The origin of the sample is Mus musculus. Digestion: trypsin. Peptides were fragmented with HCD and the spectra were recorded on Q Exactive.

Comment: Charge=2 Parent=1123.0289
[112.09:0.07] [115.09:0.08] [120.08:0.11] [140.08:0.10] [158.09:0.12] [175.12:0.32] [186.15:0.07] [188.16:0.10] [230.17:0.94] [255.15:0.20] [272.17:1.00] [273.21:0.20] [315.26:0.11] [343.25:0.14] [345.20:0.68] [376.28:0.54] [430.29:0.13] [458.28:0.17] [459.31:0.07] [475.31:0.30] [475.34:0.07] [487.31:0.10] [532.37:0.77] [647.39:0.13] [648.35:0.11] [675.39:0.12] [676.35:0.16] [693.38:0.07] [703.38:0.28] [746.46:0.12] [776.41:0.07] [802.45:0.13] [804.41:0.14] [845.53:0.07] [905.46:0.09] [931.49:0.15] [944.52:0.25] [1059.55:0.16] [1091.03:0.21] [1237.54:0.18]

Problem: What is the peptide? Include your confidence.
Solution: [TMT6plex]-DLW[Dioxidation]QTC[Carbamidomethyl]GDLM[Oxidation]FSLEPR - 90%

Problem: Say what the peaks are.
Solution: 112.09 (imm(R-NH3)), 120.08 (imm(F)), 158.09 (y1-NH3), 175.12 (y1), 230.17 (intact tag), 255.15 (y2-NH3), 272.17 (y2), 345.20 (b1), 430.29 (a2), 458.28 (b2), 648.35 (a3), 676.35 (b3), 776.41 (a4), 804.41 (b4), 905.46 (b5), 944.52 (y8-CH4SO), 1059.55 (y9-CH4SO), 1091.03 (precursor-CH4SO++), 1237.54 (b8)

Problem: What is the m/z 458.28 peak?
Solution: The ion b2 accounts for m/z 458.28: the first 2 residues (DL), charge 1+.

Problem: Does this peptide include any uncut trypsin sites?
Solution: Missed sites: 0.

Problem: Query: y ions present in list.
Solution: y1 and y2.

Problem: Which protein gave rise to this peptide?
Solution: Dipeptidyl peptidase 3 (Dpp3, Q99KK7), residues 142 to 157; number of other genes with the same peptide: 1.